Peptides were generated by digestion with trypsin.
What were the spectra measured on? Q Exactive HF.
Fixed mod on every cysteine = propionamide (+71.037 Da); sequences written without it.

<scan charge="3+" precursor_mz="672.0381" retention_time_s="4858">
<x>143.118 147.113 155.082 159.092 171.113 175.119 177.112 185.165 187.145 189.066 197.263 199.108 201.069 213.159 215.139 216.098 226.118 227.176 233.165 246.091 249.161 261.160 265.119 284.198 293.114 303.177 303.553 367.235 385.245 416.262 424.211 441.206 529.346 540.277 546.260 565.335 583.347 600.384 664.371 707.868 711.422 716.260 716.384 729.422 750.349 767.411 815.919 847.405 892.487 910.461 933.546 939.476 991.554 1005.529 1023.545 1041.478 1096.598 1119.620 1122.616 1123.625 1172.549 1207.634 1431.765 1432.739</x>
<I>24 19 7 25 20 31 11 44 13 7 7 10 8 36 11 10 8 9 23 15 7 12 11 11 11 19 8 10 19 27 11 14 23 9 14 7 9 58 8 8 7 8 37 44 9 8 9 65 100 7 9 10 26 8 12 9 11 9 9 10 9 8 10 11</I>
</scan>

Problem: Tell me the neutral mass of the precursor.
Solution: Take the m/z, subtract 1.00728, multiply what remains by 3, and you get 2013.092 Da.

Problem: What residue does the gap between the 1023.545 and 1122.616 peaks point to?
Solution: The two peaks differ by 99.071; this matches valine (V), residue mass 99.068.

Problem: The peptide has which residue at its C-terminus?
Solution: R, that is, arginine.

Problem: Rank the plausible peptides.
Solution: LVATPTPGASQVYEALLQR
ID confidence: 99%

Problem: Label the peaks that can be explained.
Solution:
- 143.118: VA-CO internal
- 155.082: PG internal
- 171.113: VA internal
- 175.119: y1
- 185.165: a2
- 199.108: TP internal
- 213.159: b2
- 216.098: SQ internal
- 226.118: PGA internal
- 227.176: LL internal
- 265.119: YE-CO internal
- 284.198: b3
- 293.114: YE internal
- 303.177: y2
- 367.235: b4-H2O
- 385.245: b4
- 416.262: y3
- 441.206: PGASQ internal
- 529.346: y4
- 540.277: PGASQV internal
- 565.335: b6-H2O
- 583.347: b6
- 600.384: y5
- 707.868: y13-NH3²⁺
- 711.422: y6-H2O
- 716.384: y13²⁺
- 729.422: y6
- 892.487: y7
- 991.554: y8
- 1005.529: b11-H2O
- 1023.545: b11
- 1119.620: y9
- 1122.616: b12
- 1123.625: b12 isotope
- 1431.765: y13

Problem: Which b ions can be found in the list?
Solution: b2, b3, b4, b6, b11 and b12.

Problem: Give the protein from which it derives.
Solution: Xylulose kinase (XYLB, A0ABI0NLG3), residues 501 to 519.

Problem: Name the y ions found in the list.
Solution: y1, y2, y3, y4, y5, y6, y7, y8, y9 and y13.